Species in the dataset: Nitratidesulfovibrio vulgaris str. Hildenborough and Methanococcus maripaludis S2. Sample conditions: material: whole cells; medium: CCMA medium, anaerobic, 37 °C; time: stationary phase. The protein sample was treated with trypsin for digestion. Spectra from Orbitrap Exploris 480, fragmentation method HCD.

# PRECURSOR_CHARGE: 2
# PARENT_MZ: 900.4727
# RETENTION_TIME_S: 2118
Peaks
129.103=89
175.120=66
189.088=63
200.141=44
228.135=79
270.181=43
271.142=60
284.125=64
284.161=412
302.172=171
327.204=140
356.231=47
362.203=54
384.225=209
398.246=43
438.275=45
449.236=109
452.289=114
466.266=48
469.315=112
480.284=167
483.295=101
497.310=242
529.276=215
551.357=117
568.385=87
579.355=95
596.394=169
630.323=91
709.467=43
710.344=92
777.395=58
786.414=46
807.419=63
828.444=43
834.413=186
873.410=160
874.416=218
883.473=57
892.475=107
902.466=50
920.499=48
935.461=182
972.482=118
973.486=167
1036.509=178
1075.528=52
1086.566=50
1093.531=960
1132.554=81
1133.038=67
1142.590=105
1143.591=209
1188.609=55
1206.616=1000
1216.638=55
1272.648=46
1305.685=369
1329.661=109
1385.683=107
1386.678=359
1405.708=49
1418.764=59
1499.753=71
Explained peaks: 129.103 -> y1-18, 189.088 -> b2, 284.161 -> b3-18, 302.172 -> b3, 362.203 -> y4, 449.236 -> y5, 710.344 -> y7, 828.444 -> b9, 873.410 -> y8, 972.482 -> y9, 1142.590 -> y11, 1385.683 -> y14
Candidate peptides: {"STLLGGEGLVYNFSGTGK": "firm"}
Modified residues: none
Monoisotopic mass: 1798.9101 Da
Bonds covered: 9 of 17
Taxon: Methanococcus maripaludis
Precursor neutral mass: 1798.931 Da
Residues whose order the peaks leave open: S1-T2, G5-E7, G8-L9, N12-F13, G15-K18